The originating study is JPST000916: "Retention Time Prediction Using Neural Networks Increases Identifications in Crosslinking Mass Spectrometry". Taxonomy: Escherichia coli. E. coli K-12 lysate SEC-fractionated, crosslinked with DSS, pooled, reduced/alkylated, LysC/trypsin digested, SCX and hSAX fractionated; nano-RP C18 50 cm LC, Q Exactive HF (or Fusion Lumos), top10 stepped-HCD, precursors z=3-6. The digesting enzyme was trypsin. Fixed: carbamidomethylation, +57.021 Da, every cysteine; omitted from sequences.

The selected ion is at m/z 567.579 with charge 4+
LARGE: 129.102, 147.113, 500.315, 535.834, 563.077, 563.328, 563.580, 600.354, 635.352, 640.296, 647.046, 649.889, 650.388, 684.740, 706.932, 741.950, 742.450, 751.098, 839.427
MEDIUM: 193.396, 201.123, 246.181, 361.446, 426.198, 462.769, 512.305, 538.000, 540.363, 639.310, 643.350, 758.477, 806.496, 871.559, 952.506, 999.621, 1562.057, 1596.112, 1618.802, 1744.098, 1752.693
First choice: QSLDNVKAIVEAAGLKVGDIVK
Certainty: 99%
Modifications: none; Molecular formula: C100H175N27O32; Calculated mass: 2266.2896 Da; Bond coverage: 11 of 21; From protein: 2-iminobutanoate/2-iminopropanoate deaminase (ridA, P0AF93); Location: 52-73; Organism: Escherichia coli; Neutral mass: 2266.287 Da; Residues whose order the peaks leave open: Q1-S2, D4-K7, A8-I9, A13-G14, K16-I20
Annotated peaks:
129.102 y1-H2O
563.328 precursor-NH3^4
839.427 b8-NH3
563.580 precursor-NH3^4 isotope
563.077 precursor-H2O^4
647.046 y19^3
640.296 b6-NH3
600.354 y12^2
742.450 y15^2 isotope
649.889 y13^2
741.950 y15^2
147.113 y1
535.834 y11^2
500.315 y10^2
684.740 y20^3
758.477 y7
639.310 b6-H2O
871.559 y8
999.621 y10
201.123 int(SL)
246.181 y2
952.506 b9-NH3
426.198 b4-H2O